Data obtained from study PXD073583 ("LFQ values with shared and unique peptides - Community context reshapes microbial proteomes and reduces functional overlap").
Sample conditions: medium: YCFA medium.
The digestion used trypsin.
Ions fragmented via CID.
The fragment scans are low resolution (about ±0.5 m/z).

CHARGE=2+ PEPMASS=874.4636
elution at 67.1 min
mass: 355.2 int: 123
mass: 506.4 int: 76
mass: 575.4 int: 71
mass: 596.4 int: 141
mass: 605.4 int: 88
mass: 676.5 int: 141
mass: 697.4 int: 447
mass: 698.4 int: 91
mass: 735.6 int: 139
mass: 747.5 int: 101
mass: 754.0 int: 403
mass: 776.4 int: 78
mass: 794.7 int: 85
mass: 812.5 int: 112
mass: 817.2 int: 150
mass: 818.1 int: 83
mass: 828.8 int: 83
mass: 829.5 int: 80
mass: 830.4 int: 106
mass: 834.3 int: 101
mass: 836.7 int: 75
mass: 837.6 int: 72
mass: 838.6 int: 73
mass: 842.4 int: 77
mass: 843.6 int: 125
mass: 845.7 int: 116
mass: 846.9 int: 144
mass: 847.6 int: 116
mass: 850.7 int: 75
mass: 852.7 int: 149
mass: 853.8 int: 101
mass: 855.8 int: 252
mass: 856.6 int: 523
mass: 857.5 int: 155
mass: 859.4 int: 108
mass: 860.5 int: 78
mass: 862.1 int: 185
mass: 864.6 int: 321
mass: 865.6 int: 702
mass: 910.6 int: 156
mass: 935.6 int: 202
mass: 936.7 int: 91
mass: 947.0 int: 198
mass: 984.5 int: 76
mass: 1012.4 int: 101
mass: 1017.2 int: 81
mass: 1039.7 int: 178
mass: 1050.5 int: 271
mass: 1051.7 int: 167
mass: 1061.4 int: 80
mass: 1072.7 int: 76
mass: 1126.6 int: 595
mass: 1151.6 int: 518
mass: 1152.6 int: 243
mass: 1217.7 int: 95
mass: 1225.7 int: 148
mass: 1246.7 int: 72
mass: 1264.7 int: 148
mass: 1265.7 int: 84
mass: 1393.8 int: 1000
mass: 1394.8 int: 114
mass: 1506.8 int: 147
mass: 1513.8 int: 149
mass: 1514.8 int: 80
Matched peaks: 575.4 y5+; 676.5 y6+; 747.5 y7+; 910.6 y8+; 1039.7 y9+; 1126.6 y10+; 1225.7 y11+; 1393.8 y13+; 697.4 y13++; 1506.8 y14+; 754.0 y14++; 355.2 b3+; 838.6 b8+; 1072.7 b10+; 506.4 b5-NH3+; 605.4 b6-NH3+; 984.5 b9-NH3+; 1246.7 a12+; 865.6 precursor-H2O++; 1394.8 y13+ M+1
Possible identities:
- QILPAVSEYATTLADR: secure, 99%
Modifications: none
Chemical formula: C77H126N20O26
Calculated monoisotopic mass: 1746.9152 Da
Explained intensity: 43%
Backbone bonds with an ion: 9 of 15
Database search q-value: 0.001
Source protein: Glutamine synthetase (SAMN02745229_04102, A0A1M6GJZ8)
Protein's organism: Butyrivibrio fibrisolvens
Precursor neutral mass: 1746.913 Da